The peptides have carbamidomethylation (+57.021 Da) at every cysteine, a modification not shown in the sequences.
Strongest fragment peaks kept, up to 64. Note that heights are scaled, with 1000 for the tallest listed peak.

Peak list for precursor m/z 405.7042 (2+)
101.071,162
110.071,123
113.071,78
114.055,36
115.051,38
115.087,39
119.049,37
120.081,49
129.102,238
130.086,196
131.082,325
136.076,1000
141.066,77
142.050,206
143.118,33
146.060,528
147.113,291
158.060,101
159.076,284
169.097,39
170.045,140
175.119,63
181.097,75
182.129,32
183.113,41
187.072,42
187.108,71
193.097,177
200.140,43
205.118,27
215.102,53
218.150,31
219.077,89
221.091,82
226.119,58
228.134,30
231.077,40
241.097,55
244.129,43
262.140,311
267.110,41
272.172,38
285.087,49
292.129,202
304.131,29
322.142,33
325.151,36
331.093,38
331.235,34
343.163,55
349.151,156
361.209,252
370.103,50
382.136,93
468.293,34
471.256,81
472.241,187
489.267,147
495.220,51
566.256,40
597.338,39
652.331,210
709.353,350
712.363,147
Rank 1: TGYQVDK (99%)
Mods: none
Calculated mass: 809.3919 Da
Mass error: +2.4 ppm
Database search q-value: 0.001
Stretches of unproven order: none
Ions assigned: 147.113: y1, 262.140: y2, 361.209: y3, 489.267: y4, 652.331: y5, 709.353: y6, 159.076: b2, 322.142: b3, 129.102: y1-H2O, 130.086: y1-NH3, 244.129: y2-H2O, 471.256: y4-H2O, 472.241: y4-NH3, 141.066: b2-H2O, 304.131: b3-H2O, 131.082: a2, 187.108: internal VD-CO, 193.097: internal GY-CO, 200.140: internal QV-CO, 215.102: internal VD, 221.091: internal GY, 228.134: internal QV, 292.129: internal YQ, 343.163: internal QVD, 349.151: internal GYQ, 101.071: immonium Q, 136.076: immonium Y

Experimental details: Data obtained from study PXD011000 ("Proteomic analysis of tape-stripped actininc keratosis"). The sample was sourced from Homo sapiens. Sample conditions: material: skin stratum corneum (tape strip); clinical group: actinic keratosis lesion. The protein sample was treated with trypsin for digestion. Note that the data were acquired on Q Exactive with HCD fragmentation.